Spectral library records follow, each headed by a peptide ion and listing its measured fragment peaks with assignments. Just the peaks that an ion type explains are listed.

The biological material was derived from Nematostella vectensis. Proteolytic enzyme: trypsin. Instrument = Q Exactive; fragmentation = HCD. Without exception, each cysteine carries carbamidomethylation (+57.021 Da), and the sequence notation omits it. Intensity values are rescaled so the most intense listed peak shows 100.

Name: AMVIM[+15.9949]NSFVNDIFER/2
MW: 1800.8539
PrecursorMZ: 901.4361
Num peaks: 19
175.090 35 a2
175.119 36 y1
203.085 100 b2
302.153 76 b3
304.159 14 y2
415.236 15 b4
451.230 34 y3
564.316 36 y4
679.341 13 y5
793.382 48 y6
892.451 36 y7
1039.522 42 y8
1126.550 41 y9
1223.579 14 y10-NH3
1240.597 59 y10
1323.632 31 y11-CH4SO
1387.635 30 y11
1436.714 12 y12-CH4SO
1437.710 13 y12-CH4SO M+1
Match confidence: 0.99

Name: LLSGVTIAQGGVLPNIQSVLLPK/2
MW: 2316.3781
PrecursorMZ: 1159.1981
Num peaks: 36
187.144 5 internal TI-CO
201.123 5 internal LS
212.102 6 internal PN
215.140 5 internal TI
226.155 6 y2-H2O
227.176 9 b2
244.130 8 internal SGV
244.166 58 y2
310.213 5 internal VLP
325.185 7 internal LPN
345.177 6 internal SGVT
357.213 19 internal LSGV
357.252 5 y3
442.304 7 a5
453.246 23 internal PNIQ
470.296 10 b5
553.337 28 b6-H2O
571.345 26 b6
656.433 21 y6
666.418 30 b7-H2O
684.431 18 b7
737.452 7 b8-H2O
755.463 10 b8
784.492 6 y7
865.515 24 b9-H2O
883.526 7 b9
1078.621 10 b12-H2O
1108.674 100 y10
1191.712 23 b13-H2O
1221.748 53 y11
1377.843 19 y13
1434.870 75 y14
1545.896 10 y15-NH3
1562.925 25 y15
1633.965 66 y16
1747.051 10 y17
Match confidence: 0.99